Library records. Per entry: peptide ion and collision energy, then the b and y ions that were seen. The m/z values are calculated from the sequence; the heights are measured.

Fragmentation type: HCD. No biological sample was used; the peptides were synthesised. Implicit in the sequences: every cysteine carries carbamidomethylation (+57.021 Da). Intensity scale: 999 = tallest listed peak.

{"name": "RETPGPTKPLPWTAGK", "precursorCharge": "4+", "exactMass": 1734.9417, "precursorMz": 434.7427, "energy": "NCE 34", "peaks": [[1098.631, 20, "y10"], [1077.605, 30, "b10"], [997.583, 30, "y9"], [964.521, 20, "b9"], [869.488, 260, "y8"], [867.468, 140, "b8"], [739.373, 240, "b7"], [659.351, 500, "y6"], [638.326, 20, "b6"], [626.856, 30, "y12++"], [598.345, 50, "y11++"], [587.833, 20, "b11++"], [562.298, 250, "y5"], [541.273, 519, "b5"], [539.306, 210, "b10++"], [499.295, 40, "y9++"], [484.251, 20, "b4"], [482.764, 160, "b9++"], [399.233, 40, "y11+++"], [387.199, 999, "b3"], [376.219, 579, "y4"], [370.190, 20, "b7++"], [330.179, 140, "y6++"], [286.151, 160, "b2"], [275.171, 370, "y3"], [204.134, 460, "y2"], [188.613, 20, "y4++"], [147.113, 290, "y1"]]}

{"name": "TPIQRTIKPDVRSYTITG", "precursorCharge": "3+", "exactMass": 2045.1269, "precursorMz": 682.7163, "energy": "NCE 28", "peaks": [[1150.658, 101, "b10"], [1108.563, 314, "y10"], [973.047, 45, "y17++"], [938.578, 213, "b8"], [935.531, 999, "b16++"], [924.521, 135, "y16++"], [896.484, 180, "y8"], [878.989, 517, "b15++"], [867.979, 79, "y15++"], [810.483, 146, "b7"], [703.417, 45, "b12++"], [697.399, 45, "b6"], [618.833, 67, "y11++"], [575.833, 101, "b10++"], [554.785, 101, "y10++"], [518.319, 34, "b9++"], [469.793, 281, "b8++"], [405.745, 34, "b7++"], [349.203, 56, "b6++"], [290.171, 22, "y3"], [199.108, 79, "b2"], [177.087, 999, "y2"]]}

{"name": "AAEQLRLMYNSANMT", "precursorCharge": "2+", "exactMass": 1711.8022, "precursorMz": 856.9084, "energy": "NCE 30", "peaks": [[1462.711, 340, "b13"], [1348.668, 539, "b12"], [1277.631, 270, "b11"], [1200.550, 110, "y10"], [1190.599, 440, "b10"], [1076.556, 609, "b9"], [913.492, 999, "b8"], [797.379, 270, "b14++"], [782.452, 280, "b7"], [731.859, 50, "b13++"], [674.838, 80, "b12++"], [669.368, 330, "b6"], [639.319, 250, "b11++"], [595.803, 100, "b10++"], [538.781, 80, "b9++"], [513.267, 70, "b5"], [400.183, 120, "b4"], [365.149, 200, "y3"], [272.124, 110, "b3"], [251.106, 390, "y2"], [143.081, 190, "b2"], [120.066, 70, "y1"]]}

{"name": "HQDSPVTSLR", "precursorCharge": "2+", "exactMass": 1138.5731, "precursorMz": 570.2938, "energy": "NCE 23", "peaks": [[1002.521, 599, "y9"], [874.463, 999, "y8"], [765.353, 20, "b7"], [759.436, 270, "y7"], [672.404, 180, "y6"], [664.305, 20, "b6"], [501.764, 310, "y9++"], [476.283, 60, "y4"], [468.184, 90, "b4"], [381.152, 160, "b3"], [375.235, 30, "y3"], [336.706, 10, "y6++"], [266.125, 599, "b2"], [175.119, 70, "y1"]]}